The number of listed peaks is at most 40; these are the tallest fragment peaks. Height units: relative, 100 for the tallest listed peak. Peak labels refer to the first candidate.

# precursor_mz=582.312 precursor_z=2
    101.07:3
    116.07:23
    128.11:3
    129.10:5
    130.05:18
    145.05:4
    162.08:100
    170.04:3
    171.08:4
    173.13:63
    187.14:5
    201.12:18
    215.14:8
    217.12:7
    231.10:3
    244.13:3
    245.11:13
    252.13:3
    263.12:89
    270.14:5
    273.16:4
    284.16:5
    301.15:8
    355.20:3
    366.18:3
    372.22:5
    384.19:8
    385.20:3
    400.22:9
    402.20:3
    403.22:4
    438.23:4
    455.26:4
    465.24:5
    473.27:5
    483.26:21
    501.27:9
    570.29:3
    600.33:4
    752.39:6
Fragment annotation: y1+ 162.08; y2+ 263.12; b2+ 201.12; b5+ 402.20; b6+ 501.27; b7+ 600.33; y2-H2O+ 245.11; b5-H2O+ 384.19; b6-H2O+ 483.26; a2+ 173.13; a6+ 473.27; TI-CO internal 187.14; TI internal 215.14; VGS internal 244.13; VGSG internal 301.15; STIT internal 403.22
ID: TVGSGVVSTITE[Methyl] (0.90)
Mods: methylation on E12
Molecular formula: C49H86N12O20
Backbone bonds with an ion: 6 of 11
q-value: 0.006
Observed mass: 1162.609 Da

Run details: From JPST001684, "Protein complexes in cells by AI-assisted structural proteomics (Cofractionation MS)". Organism(s): Bacillus subtilis subsp. subtilis str. 168. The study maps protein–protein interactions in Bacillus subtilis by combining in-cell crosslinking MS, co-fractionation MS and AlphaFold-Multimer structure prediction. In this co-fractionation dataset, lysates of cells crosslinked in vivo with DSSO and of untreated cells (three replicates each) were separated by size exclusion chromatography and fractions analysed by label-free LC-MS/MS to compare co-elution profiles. Cleaved with trypsin. MS used: Q Exactive.